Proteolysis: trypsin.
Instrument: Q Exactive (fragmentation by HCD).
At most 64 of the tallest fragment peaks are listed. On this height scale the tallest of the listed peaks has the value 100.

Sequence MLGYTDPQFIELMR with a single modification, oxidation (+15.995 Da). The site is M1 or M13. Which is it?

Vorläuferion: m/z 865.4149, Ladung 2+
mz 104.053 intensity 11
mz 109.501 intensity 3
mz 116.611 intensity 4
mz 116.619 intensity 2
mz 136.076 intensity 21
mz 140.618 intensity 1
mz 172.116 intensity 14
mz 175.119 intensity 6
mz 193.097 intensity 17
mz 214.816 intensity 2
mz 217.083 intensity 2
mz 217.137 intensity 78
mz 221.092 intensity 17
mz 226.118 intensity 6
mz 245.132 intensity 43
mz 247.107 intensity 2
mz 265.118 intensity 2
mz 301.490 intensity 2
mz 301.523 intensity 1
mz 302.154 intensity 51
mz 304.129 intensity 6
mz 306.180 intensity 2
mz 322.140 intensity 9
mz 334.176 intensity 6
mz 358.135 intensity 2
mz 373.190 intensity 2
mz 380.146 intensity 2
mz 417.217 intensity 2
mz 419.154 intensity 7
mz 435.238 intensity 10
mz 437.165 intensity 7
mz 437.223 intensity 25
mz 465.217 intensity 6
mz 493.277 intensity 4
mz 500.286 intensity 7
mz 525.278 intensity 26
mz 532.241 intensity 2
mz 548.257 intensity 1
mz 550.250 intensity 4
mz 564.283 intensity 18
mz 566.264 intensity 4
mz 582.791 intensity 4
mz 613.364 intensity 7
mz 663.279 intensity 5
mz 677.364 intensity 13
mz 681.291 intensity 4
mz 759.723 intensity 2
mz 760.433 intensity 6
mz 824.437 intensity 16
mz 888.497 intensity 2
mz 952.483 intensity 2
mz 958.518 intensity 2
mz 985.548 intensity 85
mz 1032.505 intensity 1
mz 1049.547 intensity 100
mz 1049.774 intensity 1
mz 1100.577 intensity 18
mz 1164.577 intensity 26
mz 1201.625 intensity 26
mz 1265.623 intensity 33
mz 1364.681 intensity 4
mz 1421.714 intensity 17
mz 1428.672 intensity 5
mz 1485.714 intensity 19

So it is M13: MLGYTDPQFIELM[+15.9949]R. M13 accounts for b2 at 245.132, b3 at 302.154 and y8 at 1049.547, which M1 cannot do.

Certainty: confident, 99%
Marked peaks: imm M at 104.053; imm Y at 136.076; y1 at 175.119; int. GY-CO at 193.097; int. TD at 217.083; a2 at 217.137; int. GY at 221.092; int. PQ at 226.118; b2 at 245.132; int. YT-H2O at 247.107; int. YT at 265.118; b3 at 302.154; int. GYT-H2O at 304.129; int. GYT at 322.140; int. LGY at 334.176; int. PQF at 373.190; int. YTD at 380.146; y3 at 435.238; int. GYTD at 437.165; a4 at 437.223; b4 at 465.217; y8-CH4SO^2 at 493.277; y4-CH4SO at 500.286; y8^2 at 525.278; b5-H2O at 548.257; y4 at 564.283; b5 at 566.264; y9^2 at 582.791; y5-CH4SO at 613.364; b6-H2O at 663.279; y5 at 677.364; b6 at 681.291; y6-CH4SO at 760.433; y6 at 824.437; y7-CH4SO at 888.497; y7 at 952.483; y8-CH4SO at 985.548; y8 at 1049.547; y9-CH4SO at 1100.577; y9 at 1164.577; y10-CH4SO at 1201.625; y10 at 1265.623; y11-CH4SO at 1364.681; y12-CH4SO at 1421.714; y11 at 1428.672; y12 at 1485.714